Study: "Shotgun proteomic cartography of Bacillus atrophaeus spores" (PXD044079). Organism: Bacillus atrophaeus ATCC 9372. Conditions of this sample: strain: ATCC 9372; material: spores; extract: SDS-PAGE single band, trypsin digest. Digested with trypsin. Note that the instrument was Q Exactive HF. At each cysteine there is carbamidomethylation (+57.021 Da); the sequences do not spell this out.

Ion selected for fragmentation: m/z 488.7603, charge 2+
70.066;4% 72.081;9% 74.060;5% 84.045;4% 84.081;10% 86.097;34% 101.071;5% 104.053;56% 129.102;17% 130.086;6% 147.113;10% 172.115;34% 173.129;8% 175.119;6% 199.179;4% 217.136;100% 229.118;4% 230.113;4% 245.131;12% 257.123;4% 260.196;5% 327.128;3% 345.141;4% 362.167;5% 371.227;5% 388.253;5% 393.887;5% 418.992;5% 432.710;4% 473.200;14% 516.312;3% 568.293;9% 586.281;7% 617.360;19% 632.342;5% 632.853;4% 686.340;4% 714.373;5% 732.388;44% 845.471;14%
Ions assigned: 74.060 (imm(T)), 84.045 (imm(Q-NH3)), 84.081 (imm(K-NH3)), 86.097 (imm(L/I)), 101.071 (imm(Q)), 104.053 (imm(M)), 129.102 (y1-H2O), 130.086 (y1-NH3), 147.113 (y1), 217.136 (a2), 229.118 (int(LD)), 230.113 (int(TQ)), 245.131 (b2), 257.123 (int(QQ)), 260.196 (y2), 327.128 (int(DTQ-H2O)), 345.141 (int(DTQ)), 371.227 (y3-NH3), 388.253 (y3), 473.200 (int(DTQQ)), 516.312 (y4), 617.360 (y5), 714.373 (y6-H2O), 732.388 (y6), 845.471 (y7)
Top hit: MLDTQQIK
Probability: 0.99
Modifications: none | Formula: C41H73N11O14S | Precursor mass error: +0.1 ppm | Matched intensity: 78% | Bond coverage: 7 of 7 | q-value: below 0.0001 | From protein: 3-hydroxyacyl-[acyl-carrier-protein] dehydratase FabZ (fabZ, A0ABM5M211) | Protein positions: 1-8 | Species: Bacillus atrophaeus | Observed mass: 975.506 Da